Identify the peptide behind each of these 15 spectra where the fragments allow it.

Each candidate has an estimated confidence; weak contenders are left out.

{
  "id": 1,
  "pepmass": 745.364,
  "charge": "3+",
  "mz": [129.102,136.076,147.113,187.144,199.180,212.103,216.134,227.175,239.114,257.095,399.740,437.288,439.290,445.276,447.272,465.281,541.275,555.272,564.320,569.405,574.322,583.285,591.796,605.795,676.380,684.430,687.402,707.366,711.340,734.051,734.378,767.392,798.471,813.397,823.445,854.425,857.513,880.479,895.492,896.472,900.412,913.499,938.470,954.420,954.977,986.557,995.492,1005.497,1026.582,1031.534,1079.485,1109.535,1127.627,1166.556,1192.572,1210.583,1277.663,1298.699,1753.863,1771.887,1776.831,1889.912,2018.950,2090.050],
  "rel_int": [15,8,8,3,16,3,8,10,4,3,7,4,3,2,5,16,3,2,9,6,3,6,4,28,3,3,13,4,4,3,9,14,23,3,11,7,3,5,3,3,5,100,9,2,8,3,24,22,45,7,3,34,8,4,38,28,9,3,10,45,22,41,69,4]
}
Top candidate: GATELTHEDYMEGILEVQAK (moderate, 80%); alternatively anything else (very low, 20%)
What each peak is:
147.113 y1
445.276 y4
574.322 y5
687.402 y6
857.513 y8
986.557 y9
938.470 y16++
954.420 b9
129.102 y1-H2O
212.103 b3-H2O
555.272 b6-H2O
136.076 immonium Y

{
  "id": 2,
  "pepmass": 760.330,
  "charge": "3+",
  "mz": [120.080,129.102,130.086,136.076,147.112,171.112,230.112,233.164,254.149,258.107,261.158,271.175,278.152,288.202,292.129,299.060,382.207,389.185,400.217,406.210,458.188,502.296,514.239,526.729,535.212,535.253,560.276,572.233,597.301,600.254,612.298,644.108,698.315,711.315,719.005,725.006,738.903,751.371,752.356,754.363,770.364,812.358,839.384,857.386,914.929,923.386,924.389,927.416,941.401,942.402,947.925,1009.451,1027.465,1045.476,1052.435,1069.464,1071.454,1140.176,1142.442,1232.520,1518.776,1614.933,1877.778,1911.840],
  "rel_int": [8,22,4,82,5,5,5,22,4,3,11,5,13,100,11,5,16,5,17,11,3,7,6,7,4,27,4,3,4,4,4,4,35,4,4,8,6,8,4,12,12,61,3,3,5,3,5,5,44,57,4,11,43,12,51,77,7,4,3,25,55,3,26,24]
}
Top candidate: LGTQPDSASSTYQ(+0.98)ENYEQMK picked at isotope +1 (high, 90%)
Formula: C95H144N24O39S
Matched intensity: 53%
Stretches of unproven order: L1-G2, T3-Q4, P5-D6, S7-A8, S9-T11, Y12-Q13
What each peak is:
147.112 y1
278.152 y2
406.210 y3
535.253 y4
698.315 y5
812.358 y6
941.401 y7
171.112 b2
400.217 b4
612.298 b6
770.364 b8
1045.476 b11
129.102 y1-H2O
130.086 y1-NH3
389.185 y3-NH3
923.386 y7-H2O
1052.435 y8-H2O
254.149 b3-H2O
382.207 b4-H2O
752.356 b8-H2O
839.384 b9-H2O
1027.465 b11-H2O
230.112 int. TQ
258.107 int. EQ
458.188 int. PDSAS
535.212 int. NYEQ
136.076 immonium Y
924.389 y7-H2O isotope
942.402 y7 isotope

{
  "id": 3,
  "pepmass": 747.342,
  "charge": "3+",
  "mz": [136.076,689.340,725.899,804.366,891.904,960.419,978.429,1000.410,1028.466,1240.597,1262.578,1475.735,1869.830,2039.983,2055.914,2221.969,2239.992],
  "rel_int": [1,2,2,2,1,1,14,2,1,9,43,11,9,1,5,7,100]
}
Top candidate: SPWSNKYDPPLEDGAMPSAR with a sodium ion in place of a proton (+21.982 Da); the site is not settled (low, 40%); alternatively anything else (low, 60%)
What each peak is:
689.340 y7
804.366 y8
1262.578 y12
891.904 y16++
1869.830 y17
2055.914 y18
1028.466 y18++
978.429 b8
960.419 b8-H2O
2239.992 p
136.076 immonium Y

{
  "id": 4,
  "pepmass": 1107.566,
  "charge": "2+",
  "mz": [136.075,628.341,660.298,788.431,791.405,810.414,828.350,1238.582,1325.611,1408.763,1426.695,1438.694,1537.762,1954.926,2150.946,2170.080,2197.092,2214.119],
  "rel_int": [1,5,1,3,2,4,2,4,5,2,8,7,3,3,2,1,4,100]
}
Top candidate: LGYAGNTEPQFIIPSC(+57.02)IAIK + a sodium ion in place of a proton (+21.982 Da) (site open) (low, 40%); alternatively anything else (low, 60%)
What each peak is:
788.431 y7
828.350 b8
1426.695 b13
1954.926 b18
660.298 b7-NH3
2214.119 p
136.075 immonium Y

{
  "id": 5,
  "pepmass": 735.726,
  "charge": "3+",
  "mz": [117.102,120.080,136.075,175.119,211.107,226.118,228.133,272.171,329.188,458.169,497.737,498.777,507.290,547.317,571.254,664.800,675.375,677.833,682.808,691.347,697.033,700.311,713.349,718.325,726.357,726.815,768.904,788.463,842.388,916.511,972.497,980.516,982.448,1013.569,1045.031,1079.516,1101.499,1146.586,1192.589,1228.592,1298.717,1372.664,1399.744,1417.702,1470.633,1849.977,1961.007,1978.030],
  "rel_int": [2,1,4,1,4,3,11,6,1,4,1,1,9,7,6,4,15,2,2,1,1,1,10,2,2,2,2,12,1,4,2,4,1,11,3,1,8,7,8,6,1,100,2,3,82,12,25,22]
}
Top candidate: VQQAELHTGS(+27.99)LPQIQSTALR (moderate, 65%); alternatively VQQAELHT(+27.99)GSLPQIQSTALR (very low, 25%)
What each peak is, assuming the first:
175.119 y1
547.317 y5
675.375 y6
788.463 y7
916.511 y8
1013.569 y9
507.290 y9++
1298.717 y12
1399.744 y13
768.904 y14++
1849.977 y17
1978.030 y18
228.133 b2
1079.516 b10
1192.589 b11
1417.702 b13
329.188 y6-H2O++
498.777 y9-NH3++
1961.007 y18-NH3
980.516 y18-H2O++
1045.031 y19-NH3++
211.107 b2-NH3

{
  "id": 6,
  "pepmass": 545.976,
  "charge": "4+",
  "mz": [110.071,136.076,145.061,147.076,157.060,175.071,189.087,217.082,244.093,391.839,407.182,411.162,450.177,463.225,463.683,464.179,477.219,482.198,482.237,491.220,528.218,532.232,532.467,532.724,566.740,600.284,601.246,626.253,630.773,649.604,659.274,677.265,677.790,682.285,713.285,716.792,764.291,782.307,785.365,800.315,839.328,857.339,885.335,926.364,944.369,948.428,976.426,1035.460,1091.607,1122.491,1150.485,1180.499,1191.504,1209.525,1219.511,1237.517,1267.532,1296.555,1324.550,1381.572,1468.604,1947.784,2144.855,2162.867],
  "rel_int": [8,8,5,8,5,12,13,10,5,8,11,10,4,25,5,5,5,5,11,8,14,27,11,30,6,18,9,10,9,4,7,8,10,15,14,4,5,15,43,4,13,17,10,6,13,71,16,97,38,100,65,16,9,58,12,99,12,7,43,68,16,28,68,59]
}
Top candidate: SEQHGSSSGSSSS(+27.99)YGQHGSGSR (low, 55%); alternatively SEQHGSSSGSS(+27.99)SSYGQHGSGSR (very low, 20%); alternatively SEQHGSSSGSSS(+27.99)SYGQHGSGSR (very low, 15%); alternatively anything else (very low, 10%)
What each peak is, assuming the first:
463.225 y5
600.284 y6
785.365 y8
948.428 y9
532.232 y10++
1150.485 y11
1237.517 y12
1324.550 y13
1381.572 y14
1468.604 y15
217.082 b2
482.198 b4
626.253 b6
713.285 b7
800.315 b8
857.339 b9
944.369 b10
566.740 y11-H2O++
1219.511 y12-H2O
682.285 y14-H2O++
1947.784 y20-NH3
782.307 b8-H2O
839.328 b9-H2O
926.364 b10-H2O
463.683 b10-H2O++
464.179 b10-NH3++
189.087 a2
145.061 int. GS
147.076 int. SS-CO
157.060 int. SS-H2O
175.071 int. SS
110.071 immonium H
136.076 immonium Y

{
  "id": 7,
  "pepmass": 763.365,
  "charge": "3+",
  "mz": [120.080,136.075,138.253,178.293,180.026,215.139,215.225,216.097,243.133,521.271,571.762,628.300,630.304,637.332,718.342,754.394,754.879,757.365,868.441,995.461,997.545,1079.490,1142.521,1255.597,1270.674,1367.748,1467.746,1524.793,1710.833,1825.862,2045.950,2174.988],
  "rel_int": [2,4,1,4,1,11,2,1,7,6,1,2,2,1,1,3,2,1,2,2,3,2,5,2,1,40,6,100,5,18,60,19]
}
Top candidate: IEGYDDQVLITEH(+57.02)GDLGNSR (very low, 25%); alternatively IEGYDDQVLITE(+57.02)HGDLGNSR (very low, 5%); alternatively IEGYDDQVLITEHGD(+57.02)LGNSR (very low, 5%); alternatively anything else (moderate, 65%)
What each peak is, assuming the first:
718.342 y7
1142.521 y10
571.762 y10++
1255.597 y11
628.300 y11++
1467.746 y13
1710.833 y15
1825.862 y16
2045.950 y18
2174.988 y19
243.133 b2
1079.490 y19-NH3++
215.139 a2
757.365 p-H2O+++
136.075 immonium Y

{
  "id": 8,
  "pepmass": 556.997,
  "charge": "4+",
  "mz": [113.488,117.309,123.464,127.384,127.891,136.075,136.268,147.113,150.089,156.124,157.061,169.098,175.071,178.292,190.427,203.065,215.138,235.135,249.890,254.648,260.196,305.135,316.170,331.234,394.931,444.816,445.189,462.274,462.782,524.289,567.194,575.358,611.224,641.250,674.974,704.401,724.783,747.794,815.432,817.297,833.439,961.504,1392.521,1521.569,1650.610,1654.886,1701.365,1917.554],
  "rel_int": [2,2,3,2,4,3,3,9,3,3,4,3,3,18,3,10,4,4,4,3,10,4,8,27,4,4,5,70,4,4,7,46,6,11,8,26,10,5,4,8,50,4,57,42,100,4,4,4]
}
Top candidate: SDLEM(+15.99)QYETLQEELMALK + a calcium ion in place of two protons (+37.947 Da) (site open) (high, 90%)
What each peak is:
147.113 y1
260.196 y2
331.234 y3
462.274 y4
575.358 y5
704.401 y6
833.439 y7
961.504 y8
203.065 b2
445.189 b4
1392.521 b11
1521.569 b12
1650.610 b13
815.432 y7-H2O
175.071 a2
215.138 int. TL
316.170 int. LMA
136.075 immonium Y

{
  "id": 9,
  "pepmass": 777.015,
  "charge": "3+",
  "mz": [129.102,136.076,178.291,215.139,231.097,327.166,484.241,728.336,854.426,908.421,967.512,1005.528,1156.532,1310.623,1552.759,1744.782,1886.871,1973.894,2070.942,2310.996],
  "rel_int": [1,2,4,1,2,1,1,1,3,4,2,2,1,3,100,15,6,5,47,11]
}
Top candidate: none found

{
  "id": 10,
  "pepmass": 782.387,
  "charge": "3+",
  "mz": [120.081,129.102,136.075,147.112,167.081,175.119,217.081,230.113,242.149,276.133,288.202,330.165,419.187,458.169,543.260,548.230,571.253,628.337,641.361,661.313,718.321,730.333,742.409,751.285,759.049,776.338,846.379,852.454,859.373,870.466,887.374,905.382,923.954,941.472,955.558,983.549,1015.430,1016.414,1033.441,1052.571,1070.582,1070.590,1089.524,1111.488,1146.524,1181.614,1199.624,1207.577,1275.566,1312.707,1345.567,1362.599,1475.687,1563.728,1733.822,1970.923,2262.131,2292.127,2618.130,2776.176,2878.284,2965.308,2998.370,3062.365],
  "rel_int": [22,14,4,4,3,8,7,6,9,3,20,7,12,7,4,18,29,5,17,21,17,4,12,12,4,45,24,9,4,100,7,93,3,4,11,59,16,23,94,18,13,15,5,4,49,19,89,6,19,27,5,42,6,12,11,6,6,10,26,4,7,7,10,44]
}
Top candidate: IRELETQISELQEDLES(+27.99)ER (high, 90%)
Formula: C97H161N27O40
Matched intensity: 71%
Stretches of unproven order: I1-E5, S17-E18
What each peak is:
175.119 y1
419.187 y3
548.230 y4
661.313 y5
776.338 y6
905.382 y7
1033.441 y8
1146.524 y9
1275.566 y10
1362.599 y11
1475.687 y12
641.361 b5
742.409 b6
870.466 b7
983.549 b8
1070.582 b9
1199.624 b10
1312.707 b11
887.374 y7-H2O
1015.430 y8-H2O
1016.414 y8-NH3
1345.567 y11-NH3
852.454 b7-H2O
1052.571 b9-H2O
1181.614 b10-H2O
955.558 a8
217.081 int. SE
230.113 int. TQ
242.149 int. QI
330.165 int. ISE

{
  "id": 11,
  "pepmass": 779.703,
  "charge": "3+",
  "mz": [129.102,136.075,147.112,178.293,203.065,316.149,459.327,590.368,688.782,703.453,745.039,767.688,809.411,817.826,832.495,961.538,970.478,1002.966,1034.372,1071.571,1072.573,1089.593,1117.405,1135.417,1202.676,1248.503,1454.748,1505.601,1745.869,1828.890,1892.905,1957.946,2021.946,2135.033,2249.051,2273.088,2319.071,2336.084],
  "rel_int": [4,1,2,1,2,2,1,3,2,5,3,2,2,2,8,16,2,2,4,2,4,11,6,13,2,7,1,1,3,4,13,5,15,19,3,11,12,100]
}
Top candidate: SDLEM(+15.99)QYETLQEELMALKK and a sodium ion in place of a proton (+21.982 Da), position not fixed by the fragments (high, 90%)
What each peak is:
147.112 y1
459.327 y4
590.368 y5
703.453 y6
832.495 y7
961.538 y8
1089.593 y9
1202.676 y10
1454.748 y12
809.411 y13++
1745.869 y14
1892.905 y15
2021.946 y16
2135.033 y17
203.065 b2
316.149 b3
1034.372 b8
1135.417 b9
1248.503 b10
1505.601 b12
129.102 y1-H2O
1072.573 y9-NH3
1957.946 y16-CH4SO
1002.966 y16-NH3++
1117.405 b9-H2O
136.075 immonium Y

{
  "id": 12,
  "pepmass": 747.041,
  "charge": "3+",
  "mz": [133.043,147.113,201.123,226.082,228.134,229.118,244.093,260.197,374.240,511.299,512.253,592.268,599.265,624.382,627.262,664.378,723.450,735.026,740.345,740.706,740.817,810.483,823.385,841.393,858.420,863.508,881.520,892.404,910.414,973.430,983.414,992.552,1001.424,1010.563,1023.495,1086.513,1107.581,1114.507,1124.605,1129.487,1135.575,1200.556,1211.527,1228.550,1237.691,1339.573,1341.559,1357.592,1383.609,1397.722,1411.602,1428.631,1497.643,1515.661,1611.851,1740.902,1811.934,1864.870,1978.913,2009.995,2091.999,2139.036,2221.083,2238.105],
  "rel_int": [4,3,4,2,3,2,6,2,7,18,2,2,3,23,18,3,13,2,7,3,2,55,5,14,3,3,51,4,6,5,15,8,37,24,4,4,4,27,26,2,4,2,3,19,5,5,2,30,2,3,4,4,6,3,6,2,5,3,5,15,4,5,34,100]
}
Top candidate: unidentified

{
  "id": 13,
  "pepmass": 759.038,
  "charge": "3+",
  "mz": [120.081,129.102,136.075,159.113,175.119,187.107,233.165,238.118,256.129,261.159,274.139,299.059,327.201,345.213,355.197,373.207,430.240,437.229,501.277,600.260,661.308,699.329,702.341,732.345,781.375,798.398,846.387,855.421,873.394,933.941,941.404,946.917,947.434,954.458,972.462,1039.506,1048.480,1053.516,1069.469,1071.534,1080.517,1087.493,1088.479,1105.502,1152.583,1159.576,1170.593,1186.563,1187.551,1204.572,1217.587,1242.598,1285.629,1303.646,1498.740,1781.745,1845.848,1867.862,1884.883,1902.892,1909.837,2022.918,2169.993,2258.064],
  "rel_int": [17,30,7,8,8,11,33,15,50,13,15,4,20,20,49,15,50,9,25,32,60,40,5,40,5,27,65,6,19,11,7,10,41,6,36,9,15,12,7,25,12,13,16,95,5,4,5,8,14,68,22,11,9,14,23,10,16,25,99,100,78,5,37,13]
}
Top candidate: VSSVPSNSN(+0.98)VVVGTTNAC(+57.02)APSAR (low, 50%); alternatively VSSVPSN(+0.98)SNVVVGTTNAC(+57.02)APSAR (low, 45%)
What each peak is, assuming the first:
175.119 y1
430.240 y4
501.277 y5
661.308 y6
732.345 y7
846.387 y8
947.434 y9
1048.480 y10
1105.502 y11
1204.572 y12
1303.646 y13
1902.892 y19
187.107 b2
274.139 b3
373.207 b4
873.394 b9
972.462 b10
1071.534 b11
1170.593 b12
1845.848 b19
1087.493 y11-H2O
1088.479 y11-NH3
1186.563 y12-H2O
1187.551 y12-NH3
1285.629 y13-H2O
1884.883 y19-H2O
256.129 b3-H2O
355.197 b4-H2O
954.458 b10-H2O
1053.516 b11-H2O
1152.583 b12-H2O
159.113 a2
345.213 a4
600.260 int. PSNSN(+0.98)V

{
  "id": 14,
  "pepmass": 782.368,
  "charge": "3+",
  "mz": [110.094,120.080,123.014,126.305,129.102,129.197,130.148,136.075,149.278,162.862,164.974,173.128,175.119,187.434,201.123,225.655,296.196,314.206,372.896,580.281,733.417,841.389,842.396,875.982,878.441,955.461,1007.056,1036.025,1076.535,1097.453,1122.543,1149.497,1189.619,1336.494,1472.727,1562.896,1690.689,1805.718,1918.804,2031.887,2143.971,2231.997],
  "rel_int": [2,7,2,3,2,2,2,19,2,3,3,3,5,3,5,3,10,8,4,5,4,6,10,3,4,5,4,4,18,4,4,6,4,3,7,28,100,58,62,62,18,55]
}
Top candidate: ISLLLDPGSFMESDMFVEHR + a sodium ion in place of a proton (+21.982 Da) (site open) (low, 40%); alternatively anything else (low, 60%)
What each peak is:
175.119 y1
1690.689 y14
1805.718 y15
1918.804 y16
2031.887 y17
2231.997 y19
201.123 b2
314.206 b3
296.196 b3-H2O
173.128 a2
120.080 immonium F

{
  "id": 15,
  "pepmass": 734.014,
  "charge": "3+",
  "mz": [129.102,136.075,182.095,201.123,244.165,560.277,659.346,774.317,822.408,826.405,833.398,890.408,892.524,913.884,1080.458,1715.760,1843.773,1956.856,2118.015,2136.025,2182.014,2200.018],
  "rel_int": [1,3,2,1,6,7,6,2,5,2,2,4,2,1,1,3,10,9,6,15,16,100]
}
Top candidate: unidentified

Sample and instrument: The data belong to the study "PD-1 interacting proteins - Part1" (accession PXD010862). Material from Mus musculus was analysed. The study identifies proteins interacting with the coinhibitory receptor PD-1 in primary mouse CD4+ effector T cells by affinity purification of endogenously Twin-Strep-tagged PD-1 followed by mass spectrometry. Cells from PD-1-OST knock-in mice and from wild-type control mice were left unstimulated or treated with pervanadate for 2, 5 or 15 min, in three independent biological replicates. Digested with trypsin. The mass spectrometer used for acquisition was Orbitrap Fusion Lumos. Fragment peaks have been charge-reduced to 1+ wherever their charge could be determined.